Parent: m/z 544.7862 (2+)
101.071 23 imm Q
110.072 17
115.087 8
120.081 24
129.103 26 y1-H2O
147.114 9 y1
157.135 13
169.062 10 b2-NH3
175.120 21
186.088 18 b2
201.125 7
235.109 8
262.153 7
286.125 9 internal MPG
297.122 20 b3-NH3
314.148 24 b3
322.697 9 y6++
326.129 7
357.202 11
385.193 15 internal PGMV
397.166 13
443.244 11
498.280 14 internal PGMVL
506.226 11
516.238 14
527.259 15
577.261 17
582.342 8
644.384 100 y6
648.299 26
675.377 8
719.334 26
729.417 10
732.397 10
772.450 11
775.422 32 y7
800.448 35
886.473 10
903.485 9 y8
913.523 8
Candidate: ANQMPGMVLK - high
Mods: none | Molecular formula: C46H81N13O13S2 | Monoisotopic mass: 1087.5518 Da | Mass error: +5.5 ppm | Share of listed intensity explained: 47% | Bond coverage: 4 of 9 | Organism: Acididesulfobacillus acetoxydans | Cleavage: one end was not made by the enzyme

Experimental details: Species of origin: Acididesulfobacillus acetoxydans. Recorded for this sample: strain: DSM 29876; material: cells; medium: anoxic basal medium with glycerol and yeast extract; time: mid-exponential phase; treatment: nitrate as electron acceptor (20 mM nitrate). Digestion: trypsin. How were the spectra acquired? On Orbitrap Exploris 480, using HCD.